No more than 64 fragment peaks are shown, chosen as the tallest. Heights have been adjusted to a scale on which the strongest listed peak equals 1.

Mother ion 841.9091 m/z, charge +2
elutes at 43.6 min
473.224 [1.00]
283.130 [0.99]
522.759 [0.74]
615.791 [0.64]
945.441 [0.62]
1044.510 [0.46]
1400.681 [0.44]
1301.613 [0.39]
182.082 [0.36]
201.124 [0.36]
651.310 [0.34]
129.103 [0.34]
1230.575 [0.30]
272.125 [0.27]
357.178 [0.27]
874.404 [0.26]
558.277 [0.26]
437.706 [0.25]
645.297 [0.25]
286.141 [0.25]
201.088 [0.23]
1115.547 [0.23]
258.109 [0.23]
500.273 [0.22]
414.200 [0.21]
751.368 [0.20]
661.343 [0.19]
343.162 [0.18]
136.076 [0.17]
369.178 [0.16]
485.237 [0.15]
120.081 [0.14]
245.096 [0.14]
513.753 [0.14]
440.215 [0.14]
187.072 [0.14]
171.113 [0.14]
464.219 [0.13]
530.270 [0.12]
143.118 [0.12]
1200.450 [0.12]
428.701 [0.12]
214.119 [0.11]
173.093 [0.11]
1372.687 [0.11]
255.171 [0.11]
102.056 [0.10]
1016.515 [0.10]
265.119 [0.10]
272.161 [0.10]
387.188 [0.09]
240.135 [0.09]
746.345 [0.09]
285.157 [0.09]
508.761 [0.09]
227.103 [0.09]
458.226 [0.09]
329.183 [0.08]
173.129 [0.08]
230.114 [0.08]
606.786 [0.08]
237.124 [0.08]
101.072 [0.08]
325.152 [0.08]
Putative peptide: RSGSAADTQAVADAVTY 0.99
Molecular formula: C69H111N21O28
Cleavages seen: 11 of 16
Source protein: Proteasome subunit beta type-6 (Psmb6, Q60692)
Precursor neutral mass: 1681.804 Da
Peak assignments: y1 = 182.082, y2 = 283.130, b6 = 530.270, b7 = 645.297, b8 = 746.345, b9 = 874.404, b9^2 = 437.706, b10 = 945.441, b10^2 = 473.224, b11 = 1044.510, b11^2 = 522.759, b12 = 1115.547, b12^2 = 558.277, b13 = 1230.575, b13^2 = 615.791, b14 = 1301.613, b14^2 = 651.310, b15 = 1400.681, b16^2 = 751.368, y2-H2O = 265.119, b9-H2O^2 = 428.701, b10-H2O^2 = 464.219, b11-H2O^2 = 513.753, b13-H2O^2 = 606.786, a11 = 1016.515, a15 = 1372.687, int AV-CO = 143.118, int AV = 171.113, int VT-CO = 173.129, int AD = 187.072, int VT = 201.124, int TQ = 230.114, int AAD = 258.109, int AVT = 272.161, int VAD = 286.141, int AVAD = 357.178, int DAVT = 387.188, imm Q = 101.072, imm Y = 136.076

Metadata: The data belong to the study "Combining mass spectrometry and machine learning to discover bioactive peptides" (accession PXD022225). Source organism: Mus musculus. Peptidome map of seven metabolically active mouse tissues (liver, muscle, ileum, brain, pancreas, epididymal and subcutaneous fat) from four diabetes-research mouse groups: leptin receptor-deficient db/db versus db/+ on C57BL/KS, and C57BL/6J on low-fat versus high-fat diet, with 12 animals per group. The data were used to train a machine learning model that ranks candidate bioactive peptides, some of which were then tested for function. Recorded for this sample: material: brain; strain: C57BL/KS; genotype: Lepr db/+; health: lean control; time: age 15 weeks. The spectra come from peptides that were not subjected to protease digestion. Fragmentation by HCD.